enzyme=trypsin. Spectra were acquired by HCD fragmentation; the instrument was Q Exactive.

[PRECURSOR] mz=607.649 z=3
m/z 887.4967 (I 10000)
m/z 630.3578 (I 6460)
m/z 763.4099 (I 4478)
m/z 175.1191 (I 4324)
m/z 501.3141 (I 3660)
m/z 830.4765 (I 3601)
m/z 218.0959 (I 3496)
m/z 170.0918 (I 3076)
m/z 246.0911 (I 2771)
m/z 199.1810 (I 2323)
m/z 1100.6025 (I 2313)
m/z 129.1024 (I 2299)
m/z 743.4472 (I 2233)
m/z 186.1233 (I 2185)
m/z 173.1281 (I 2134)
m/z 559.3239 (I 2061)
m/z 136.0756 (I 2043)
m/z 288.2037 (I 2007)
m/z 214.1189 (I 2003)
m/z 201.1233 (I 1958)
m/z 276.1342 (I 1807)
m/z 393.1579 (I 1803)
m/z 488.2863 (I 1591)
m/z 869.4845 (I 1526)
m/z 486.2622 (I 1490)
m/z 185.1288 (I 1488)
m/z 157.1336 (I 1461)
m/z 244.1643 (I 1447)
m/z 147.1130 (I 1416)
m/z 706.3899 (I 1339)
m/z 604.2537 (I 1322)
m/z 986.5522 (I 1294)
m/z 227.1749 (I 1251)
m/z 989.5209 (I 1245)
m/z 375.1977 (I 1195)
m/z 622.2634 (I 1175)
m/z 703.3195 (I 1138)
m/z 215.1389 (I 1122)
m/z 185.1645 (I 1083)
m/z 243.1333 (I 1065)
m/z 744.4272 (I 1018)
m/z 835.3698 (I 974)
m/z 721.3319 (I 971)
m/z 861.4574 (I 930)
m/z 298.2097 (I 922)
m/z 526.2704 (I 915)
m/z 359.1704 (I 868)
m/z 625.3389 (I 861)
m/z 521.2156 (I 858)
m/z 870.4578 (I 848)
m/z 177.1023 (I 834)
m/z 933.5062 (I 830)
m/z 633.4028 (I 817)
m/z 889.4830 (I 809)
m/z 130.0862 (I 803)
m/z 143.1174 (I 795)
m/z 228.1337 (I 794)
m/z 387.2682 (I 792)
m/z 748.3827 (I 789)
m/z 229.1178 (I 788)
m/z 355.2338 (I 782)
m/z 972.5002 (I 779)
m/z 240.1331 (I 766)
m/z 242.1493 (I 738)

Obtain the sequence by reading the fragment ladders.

Since the precursor at m/z 607.649 has charge 3+, its neutral mass is 1819.925 Da.

We read the y series from the C-terminus, starting from water plus a proton (19.018):
y1 175.1191: +156.1013 = R
y2 288.2037: +113.0846 = L/I
y3 387.2682: +99.0645 = V
y4 501.3141: +114.0459 = N
y5 630.3578: +129.0437 = E
y6 743.4472: +113.0894 = L/I
y7 830.4765: +87.0293 = S
y8 887.4967: +57.0202 = G
y9 986.5522: +99.0555 = V
y10 1100.6025: +114.0503 = N
MH+ minus the last y ion: 720.33 = unidentified residues

b-ion series, N-terminus onward, starting at 1.007 (a proton):
b2 246.0911: +245.0838 = possibly M + N
b3 393.1579: +147.0668 = F
b4 521.2156: +128.0577 = Q
b5 622.2634: +101.0478 = T
b6 721.3319: +99.0685 = V
b7 835.3698: +114.0379 = N

What the steps support is <gap 245.0838>FQTVNVGSLENVLR; they leave the rest open. Mass does not tell L from I, so L stands for either.

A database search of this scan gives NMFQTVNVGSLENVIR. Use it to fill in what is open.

Gap 245.0838 -> NM (245.083)
Whole peptide: calculated 1819.925 Da, measured 1819.925.

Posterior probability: 99%
Annotation: 175.1191 y1; 288.2037 y2; 387.2682 y3; 501.3141 y4; 630.3578 y5; 743.4472 y6; 830.4765 y7; 887.4967 y8; 986.5522 y9; 1100.6025 y10; 246.0911 b2; 393.1579 b3; 521.2156 b4; 622.2634 b5; 721.3319 b6; 835.3698 b7; 869.4845 y8-H2O; 870.4578 y8-NH3; 706.3899 y13-NH3++; 604.2537 b5-H2O; 703.3195 b6-H2O; 218.0959 a2; 173.1281 int TV-CO; 186.1233 int VN-CO; 201.1233 int TV; 214.1189 int VN; 215.1389 int LE-CO; 243.1333 int LE; 276.1342 int FQ